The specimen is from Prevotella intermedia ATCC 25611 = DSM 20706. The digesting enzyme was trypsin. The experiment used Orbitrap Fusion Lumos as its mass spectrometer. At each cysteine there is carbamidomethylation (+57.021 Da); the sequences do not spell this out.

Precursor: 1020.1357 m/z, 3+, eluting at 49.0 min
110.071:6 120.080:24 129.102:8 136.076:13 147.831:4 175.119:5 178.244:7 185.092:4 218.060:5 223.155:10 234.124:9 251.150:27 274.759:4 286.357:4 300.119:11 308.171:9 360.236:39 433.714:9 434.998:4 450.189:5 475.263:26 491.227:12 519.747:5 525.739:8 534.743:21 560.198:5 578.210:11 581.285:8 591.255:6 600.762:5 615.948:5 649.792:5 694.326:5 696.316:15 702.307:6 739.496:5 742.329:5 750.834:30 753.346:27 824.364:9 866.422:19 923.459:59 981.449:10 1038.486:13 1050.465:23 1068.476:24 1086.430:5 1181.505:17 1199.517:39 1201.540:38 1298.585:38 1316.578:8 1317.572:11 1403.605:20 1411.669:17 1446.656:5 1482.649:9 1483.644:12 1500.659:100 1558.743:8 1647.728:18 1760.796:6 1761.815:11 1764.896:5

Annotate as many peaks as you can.
1500.659 is y13, 923.459 is y8, 360.236 is y3, 1199.517 is b11, 1201.540 is y10, 1298.585 is b12, 750.834 is y13++, 251.150 is b2, 475.263 is y4, 1068.476 is b10, 120.080 is imm F, 1050.465 is b10-H2O, 534.743 is b10++, 1403.605 is y12, 866.422 is b8, 1647.728 is y14, 1411.669 is b13, 1181.505 is b11-H2O, 696.316 is b6, 136.076 is imm Y, 1038.486 is y9, 1483.644 is y13-NH3, 491.227 is b9++, 578.210 is internal-PSDYD, 1317.572 is y11 isotope, 300.119 is internal-PSD, 223.155 is a2, 981.449 is b9, 308.171 is b3, 433.714 is b8++, 1482.649 is y13-H2O, 824.364 is y14++, 1558.743 is b14, 581.285 is b5, 1316.578 is y11, 525.739 is b10-H2O++, 702.307 is y12++, 1760.796 is y15, 591.255 is b11-H2O++, 110.071 is imm H, 742.329 is y13-NH3++, 519.747 is y9++, 649.792 is b12++, 175.119 is y1, 450.189 is b4-H2O, 218.060 is internal-GC, 185.092 is internal-PS

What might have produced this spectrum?
LHGCIDGIDSMVLFPSDYDGLYDDKGR
Posterior probability: 0.99

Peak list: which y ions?
y1, y3, y4, y8, y9, y10, y11, y12, y13, y14 and y15.

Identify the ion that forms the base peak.
m/z 1500.659 is y13: the last 13 residues (PSDYDGLYDDKGR), charge 1+.

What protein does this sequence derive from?
TPR domain protein (PIOMA14_I_1740, A0A0S3UL52), residues 158 to 184; it is shared, with other genes numbering 2.

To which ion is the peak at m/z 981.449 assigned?
m/z 981.449 is b9: the first 9 residues (LHGCIDGID), charge 1+.